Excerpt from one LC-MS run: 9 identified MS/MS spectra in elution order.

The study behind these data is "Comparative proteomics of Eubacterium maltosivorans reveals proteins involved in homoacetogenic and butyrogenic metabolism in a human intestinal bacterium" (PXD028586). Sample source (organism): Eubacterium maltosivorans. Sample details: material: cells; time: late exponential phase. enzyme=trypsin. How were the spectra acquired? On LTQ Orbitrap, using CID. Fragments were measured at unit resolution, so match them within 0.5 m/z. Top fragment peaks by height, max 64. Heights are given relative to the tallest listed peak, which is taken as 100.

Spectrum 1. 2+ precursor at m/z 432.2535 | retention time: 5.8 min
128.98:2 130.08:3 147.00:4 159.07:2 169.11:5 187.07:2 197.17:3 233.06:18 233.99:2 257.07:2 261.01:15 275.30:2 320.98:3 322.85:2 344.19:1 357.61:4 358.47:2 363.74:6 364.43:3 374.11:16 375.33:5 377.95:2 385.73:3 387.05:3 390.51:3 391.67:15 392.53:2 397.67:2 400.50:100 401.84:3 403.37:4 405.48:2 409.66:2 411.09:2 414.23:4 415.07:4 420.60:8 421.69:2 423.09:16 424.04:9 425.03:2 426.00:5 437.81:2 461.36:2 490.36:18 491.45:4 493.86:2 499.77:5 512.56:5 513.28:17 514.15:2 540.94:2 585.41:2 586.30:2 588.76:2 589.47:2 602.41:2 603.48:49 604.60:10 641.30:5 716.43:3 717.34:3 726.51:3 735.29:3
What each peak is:
mz,ion
147.00,y1 +K
403.37,y3 +QK
490.36,y4 +S
603.48,y5 +I
716.43,y6 +I
261.01,b2 +M(ox)I
374.11,b3 +I
461.36,b4 +S
717.34,b6 +QK
130.08,y1-NH3
585.41,y5-H2O
233.06,a2
423.09,precursor-H2O 2+
491.45,y4 iso1
604.60,y5 iso1
Likeliest peptide: M(ox)IISQKK
Certainty: 0.99
Lower-ranked matches: nothing close
Neutral mass: 862.492 Da; Order not shown by the fragments: Q5-K6

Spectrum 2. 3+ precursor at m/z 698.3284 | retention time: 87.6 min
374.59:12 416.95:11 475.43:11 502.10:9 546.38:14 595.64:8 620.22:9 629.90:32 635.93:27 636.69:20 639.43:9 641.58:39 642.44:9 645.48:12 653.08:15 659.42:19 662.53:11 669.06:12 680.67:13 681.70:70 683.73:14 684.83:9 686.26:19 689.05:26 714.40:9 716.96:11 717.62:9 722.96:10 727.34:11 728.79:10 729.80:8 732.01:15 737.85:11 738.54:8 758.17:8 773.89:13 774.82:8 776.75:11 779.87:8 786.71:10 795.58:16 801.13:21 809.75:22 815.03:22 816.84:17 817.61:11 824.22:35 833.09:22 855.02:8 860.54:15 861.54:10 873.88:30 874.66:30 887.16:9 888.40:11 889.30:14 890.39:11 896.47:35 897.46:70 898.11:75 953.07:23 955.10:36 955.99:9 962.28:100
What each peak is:
mz,ion
475.43,y5
546.38,y6 +A
889.30,y9 +LDD
595.64,y12 2+ +DGK
653.08,y13 2+ +D
681.70,y14 2+ +G
737.85,y15 2+ +L
795.58,y16 2+ +D
824.22,y17 2+ +G
897.46,y18 2+ +F
962.28,y19 2+ +E
641.58,y19 3+
659.42,b13 2+
716.96,b14 2+ +D
860.54,b17 2+ +DAT
Likeliest peptide: GIEFGDLGDDGKLDDATAAGR
Certainty: 0.99
Lower-ranked matches: nothing close
Neutral mass: 2091.963 Da; Order not shown by the fragments: G1-I2, D10-K12, A18-R21

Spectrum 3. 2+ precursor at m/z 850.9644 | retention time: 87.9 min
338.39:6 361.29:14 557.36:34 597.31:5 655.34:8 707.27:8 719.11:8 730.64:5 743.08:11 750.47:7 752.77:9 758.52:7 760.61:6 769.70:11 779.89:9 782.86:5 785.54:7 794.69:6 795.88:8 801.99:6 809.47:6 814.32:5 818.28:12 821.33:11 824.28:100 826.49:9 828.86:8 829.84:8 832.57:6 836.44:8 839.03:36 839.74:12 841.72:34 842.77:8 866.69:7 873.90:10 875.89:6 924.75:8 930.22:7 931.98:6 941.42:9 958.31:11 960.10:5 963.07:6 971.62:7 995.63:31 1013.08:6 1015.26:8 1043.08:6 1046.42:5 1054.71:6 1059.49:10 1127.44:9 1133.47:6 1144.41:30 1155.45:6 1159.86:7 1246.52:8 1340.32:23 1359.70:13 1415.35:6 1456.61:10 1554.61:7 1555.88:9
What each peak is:
mz,ion
361.29,y3 +TIK
557.36,y5 +PV
743.08,y7 +GE
1046.42,y10 +GM(ox)V
1133.47,y11 +S
1246.52,y12 +L
1359.70,y13 +L
758.52,y15 2+ +GV
655.34,b7
958.31,b10 +GM(ox)V
1015.26,b11 +G
1144.41,b12 +E
1340.32,b14 +PV
1554.61,b16 +TI
941.42,b10-NH3
1127.44,b12-NH3
841.72,precursor-H2O 2+
Likeliest peptide: NAGVLLSGM(ox)VGEPVTIK
Certainty: 0.99
Lower-ranked matches: nothing close
Neutral mass: 1699.914 Da; Order not shown by the fragments: N1-A2, G3-V4, G8-V10, P13-V14, T15-I16

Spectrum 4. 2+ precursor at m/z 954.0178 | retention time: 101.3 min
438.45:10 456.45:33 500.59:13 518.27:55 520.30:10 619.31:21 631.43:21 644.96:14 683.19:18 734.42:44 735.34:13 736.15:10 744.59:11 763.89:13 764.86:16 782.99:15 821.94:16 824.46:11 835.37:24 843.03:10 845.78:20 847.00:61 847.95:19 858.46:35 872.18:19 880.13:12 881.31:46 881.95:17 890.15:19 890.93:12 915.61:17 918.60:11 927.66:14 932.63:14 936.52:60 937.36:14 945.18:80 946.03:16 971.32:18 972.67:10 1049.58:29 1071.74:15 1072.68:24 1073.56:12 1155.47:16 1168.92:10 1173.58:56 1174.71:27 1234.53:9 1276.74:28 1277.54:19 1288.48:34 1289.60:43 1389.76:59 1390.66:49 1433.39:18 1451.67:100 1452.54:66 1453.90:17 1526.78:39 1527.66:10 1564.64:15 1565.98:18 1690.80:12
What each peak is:
mz,ion
518.27,y4
631.43,y5 +I
744.59,y6 +I
858.46,y7 +N
971.32,y8 +L
1072.68,y9 +T
1173.58,y10 +T
1288.48,y11 +D
644.96,y11 2+
1451.67,y12 +Y
1564.64,y13 +I
782.99,y13 2+
847.00,y14 2+ +K
456.45,b4
619.31,b5 +Y
734.42,b6 +D
835.37,b7 +T
936.52,b8 +T
1049.58,b9 +L
1276.74,b11 +NI
1389.76,b12 +I
1526.78,b13 +H
881.31,b15 2+ +YA
438.45,b4-H2O
918.60,b8-H2O
945.18,precursor-H2O 2+
735.34,b6 iso1
937.36,b8 iso1
1073.56,y9 iso1
1174.71,y10 iso1
1390.66,b12 iso1
1452.54,y12 iso1
1527.66,b13 iso1
Likeliest peptide: VDKIYDTTLNIIHYAK
Certainty: 0.99
Lower-ranked matches: nothing close
Neutral mass: 1906.021 Da; Order not shown by the fragments: V1-D2, Y14-A15

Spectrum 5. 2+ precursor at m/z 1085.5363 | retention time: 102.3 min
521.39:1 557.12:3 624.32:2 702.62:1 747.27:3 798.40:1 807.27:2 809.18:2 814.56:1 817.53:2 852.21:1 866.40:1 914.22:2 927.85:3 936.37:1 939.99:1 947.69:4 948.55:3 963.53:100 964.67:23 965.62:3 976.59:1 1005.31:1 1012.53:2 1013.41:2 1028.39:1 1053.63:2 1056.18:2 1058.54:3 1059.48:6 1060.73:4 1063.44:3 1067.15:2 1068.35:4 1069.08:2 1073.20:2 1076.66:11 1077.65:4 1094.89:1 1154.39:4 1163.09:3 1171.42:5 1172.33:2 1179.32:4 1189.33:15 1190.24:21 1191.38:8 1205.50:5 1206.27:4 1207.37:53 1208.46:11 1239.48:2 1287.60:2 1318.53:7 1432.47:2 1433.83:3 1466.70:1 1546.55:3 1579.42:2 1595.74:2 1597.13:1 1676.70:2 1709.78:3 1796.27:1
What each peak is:
mz,ion
809.18,y7
963.53,y9 +PG
1205.50,y11 +EI
1318.53,y12 +L
1432.47,y13 +N
1595.74,y14 +Y
1207.37,b11
1546.55,b15
1709.78,b16 +Y
1058.54,y10-H2O
1059.48,y10-NH3
557.12,b6-H2O
1189.33,b11-H2O
1190.24,b11-NH3
964.67,y9 iso1
1191.38,b11-NH3 iso1
1208.46,b11 iso1
Likeliest peptide: SGSTEIYNLEIPGGQYSNLK
Certainty: 0.99
Lower-ranked matches: nothing close
Neutral mass: 2169.058 Da; Order not shown by the fragments: S1-I6, E10-I11, P12-G13, G14-Q15, S17-K20

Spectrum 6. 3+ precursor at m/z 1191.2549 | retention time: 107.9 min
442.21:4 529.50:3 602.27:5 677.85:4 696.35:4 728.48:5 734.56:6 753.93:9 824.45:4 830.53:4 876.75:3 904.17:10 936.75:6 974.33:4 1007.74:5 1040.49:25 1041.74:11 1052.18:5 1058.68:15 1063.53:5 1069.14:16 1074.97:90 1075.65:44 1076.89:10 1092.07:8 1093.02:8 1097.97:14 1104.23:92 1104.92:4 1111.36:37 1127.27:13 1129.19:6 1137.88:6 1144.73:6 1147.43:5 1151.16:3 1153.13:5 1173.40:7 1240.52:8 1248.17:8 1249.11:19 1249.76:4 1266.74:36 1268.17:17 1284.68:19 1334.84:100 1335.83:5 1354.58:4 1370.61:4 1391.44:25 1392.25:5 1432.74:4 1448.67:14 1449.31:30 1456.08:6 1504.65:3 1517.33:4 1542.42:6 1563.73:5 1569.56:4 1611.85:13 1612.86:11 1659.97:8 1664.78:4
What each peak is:
mz,ion
830.53,y7
1040.49,y9 +PI
734.56,y13 2+
1127.27,y20 2+
1249.11,y22 2+ +QD
1334.84,y24 2+ +TA
1391.44,y25 2+ +I
1448.67,y26 2+ +D
1563.73,y28 2+ +TQ
1611.85,y29 2+ +P
1074.97,y29 3+
1104.23,y30 3+ +S
1432.74,b13
1266.74,b23 2+
1249.76,y11-H2O
1069.14,y29-H2O 3+
1058.68,b10-H2O
Likeliest peptide: DFSPTQDITAQDIQENEATISNIPINDQKPTK
Certainty: 0.90
Lower-ranked matches: nothing close
Neutral mass: 3570.743 Da; Order not shown by the fragments: D1-F2, T5-Q6, T9-A10, Q11-D12, Q14-T19, I20-I23, P24-I25, N26-K32

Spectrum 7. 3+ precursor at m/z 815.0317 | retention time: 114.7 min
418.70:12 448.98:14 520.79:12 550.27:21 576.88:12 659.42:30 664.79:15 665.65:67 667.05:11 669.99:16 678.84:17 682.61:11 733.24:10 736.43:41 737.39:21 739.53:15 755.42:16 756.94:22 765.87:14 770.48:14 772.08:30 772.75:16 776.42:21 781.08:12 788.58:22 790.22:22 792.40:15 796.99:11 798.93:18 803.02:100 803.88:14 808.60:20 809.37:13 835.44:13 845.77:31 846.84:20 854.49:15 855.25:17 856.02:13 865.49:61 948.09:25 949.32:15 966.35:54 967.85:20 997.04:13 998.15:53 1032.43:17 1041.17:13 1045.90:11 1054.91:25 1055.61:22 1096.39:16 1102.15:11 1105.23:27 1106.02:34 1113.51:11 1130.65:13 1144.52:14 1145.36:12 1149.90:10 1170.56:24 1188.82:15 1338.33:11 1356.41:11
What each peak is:
mz,ion
550.27,y5
736.43,y6 +W
865.49,y7 +E
966.35,y8 +T
1113.51,y9 +F
1170.56,y10 +G
678.84,y12 2+ +GE
772.08,y13 2+ +W
1144.52,b9
665.65,b11 2+ +EG
739.53,b12 2+ +F
790.22,b13 2+ +T
854.49,b14 2+ +E
998.15,b16 2+ +WT
1054.91,b17 2+ +N
845.77,b14-H2O 2+ or b14-NH3 2+
737.39,y6 iso1
1145.36,b9 iso1
Likeliest peptide: IKENDDWWGEGFTEWTNTSK
Certainty: 0.99
Lower-ranked matches: nothing close
Neutral mass: 2442.073 Da; Order not shown by the fragments: I1-W7, T18-K20

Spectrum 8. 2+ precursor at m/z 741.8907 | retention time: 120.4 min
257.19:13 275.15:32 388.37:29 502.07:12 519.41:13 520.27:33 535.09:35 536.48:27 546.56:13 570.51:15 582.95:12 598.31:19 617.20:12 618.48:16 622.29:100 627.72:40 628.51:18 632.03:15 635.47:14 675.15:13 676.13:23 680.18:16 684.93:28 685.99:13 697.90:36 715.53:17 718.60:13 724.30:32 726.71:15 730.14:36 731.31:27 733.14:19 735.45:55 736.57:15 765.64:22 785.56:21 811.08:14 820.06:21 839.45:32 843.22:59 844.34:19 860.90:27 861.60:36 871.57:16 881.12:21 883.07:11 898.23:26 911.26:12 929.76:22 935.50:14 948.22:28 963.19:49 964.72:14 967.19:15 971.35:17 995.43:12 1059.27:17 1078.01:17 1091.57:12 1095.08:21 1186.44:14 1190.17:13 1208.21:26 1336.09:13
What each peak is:
mz,ion
275.15,y2 +QK
388.37,y3 +I
535.09,y4 +F
622.29,y5 +S
735.45,y6 +L
963.19,y8 +DI
1091.57,y9 +Q
546.56,y9 2+
627.72,y10 2+ +Y
520.27,b4
635.47,b5 +D
861.60,b7 +IL
257.19,y2-H2O
502.07,b4-H2O
617.20,b5-H2O
733.14,precursor-H2O 2+
736.57,y6 iso1
Likeliest peptide: EVYQDILSFIQK
Certainty: 0.99
Lower-ranked matches: nothing close
Neutral mass: 1481.767 Da; Order not shown by the fragments: E1-V2, Q11-K12

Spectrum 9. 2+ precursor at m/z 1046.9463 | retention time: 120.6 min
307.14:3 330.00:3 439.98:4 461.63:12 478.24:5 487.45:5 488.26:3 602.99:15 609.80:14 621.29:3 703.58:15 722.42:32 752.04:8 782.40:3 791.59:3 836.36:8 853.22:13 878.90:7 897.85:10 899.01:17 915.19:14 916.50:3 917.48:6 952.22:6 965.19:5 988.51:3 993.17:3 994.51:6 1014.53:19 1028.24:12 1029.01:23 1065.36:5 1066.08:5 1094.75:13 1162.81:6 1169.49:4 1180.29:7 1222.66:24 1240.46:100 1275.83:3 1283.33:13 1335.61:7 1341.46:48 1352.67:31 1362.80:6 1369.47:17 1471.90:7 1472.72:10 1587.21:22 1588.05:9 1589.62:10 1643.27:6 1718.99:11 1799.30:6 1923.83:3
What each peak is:
mz,ion
782.40,y6
1028.24,y8 +DM
1240.46,y10 +PD
1341.46,y11 +T
1472.72,y12 +M
621.29,b6
752.04,b7 +M
853.22,b8 +T
1065.36,b10 +PD
1180.29,b11 +D
602.99,b6-H2O
478.24,a5
1283.33,a12
Likeliest peptide: YGTALDMTPDDMFDMIEK
Certainty: 0.90
Lower-ranked matches: nothing close
Neutral mass: 2091.878 Da; Order not shown by the fragments: Y1-D6, P9-D10, F13-K18